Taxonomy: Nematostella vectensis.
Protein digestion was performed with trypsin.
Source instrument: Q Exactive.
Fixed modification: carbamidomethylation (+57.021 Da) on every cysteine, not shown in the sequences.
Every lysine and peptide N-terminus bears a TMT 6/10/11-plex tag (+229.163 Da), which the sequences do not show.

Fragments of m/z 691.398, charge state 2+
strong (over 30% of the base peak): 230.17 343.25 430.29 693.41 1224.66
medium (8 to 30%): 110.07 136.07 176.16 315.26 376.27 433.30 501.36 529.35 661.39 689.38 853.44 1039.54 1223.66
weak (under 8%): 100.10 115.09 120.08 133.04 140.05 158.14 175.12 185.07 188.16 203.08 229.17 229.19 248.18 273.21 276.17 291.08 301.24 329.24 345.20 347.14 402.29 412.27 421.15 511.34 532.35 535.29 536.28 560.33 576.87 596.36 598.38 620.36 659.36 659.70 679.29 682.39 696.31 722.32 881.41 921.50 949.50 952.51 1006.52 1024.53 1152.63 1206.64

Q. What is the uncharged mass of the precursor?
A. 1380.781 Da; that is (m/z − 1.00728) times 2.

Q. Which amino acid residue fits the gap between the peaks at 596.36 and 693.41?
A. The separation is 97.05, consistent with proline (P) at residue mass 97.05.

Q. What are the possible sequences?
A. LSVCPYGK, probability 0.99

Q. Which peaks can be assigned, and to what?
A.
133.04: immonium C(cam)
136.07: immonium Y
230.17: cleaved tag
315.26: a1
343.25: b1
347.14: int. SVC
376.27: y1
402.29: a2
412.27: b2-H2O
421.15: int. CPY
430.29: b2
433.30: y2
501.36: a3
511.34: b3-H2O
529.35: b3
596.36: y3
661.39: a4
682.39: prec-H2O²⁺
689.38: b4
693.41: y4
853.44: y5
921.50: a6
949.50: b6
952.51: y6
1006.52: b7
1039.54: y7

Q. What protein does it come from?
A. Aprataxin and PNK-like factor (NEMVEDRAFT_v1g204602, A7RZU3), residues 425 to 432.

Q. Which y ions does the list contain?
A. y1, y2, y3, y4, y5, y6 and y7.

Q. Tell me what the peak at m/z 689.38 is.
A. m/z 689.38: b4, the first 4 residues (LSVC), charge 1+.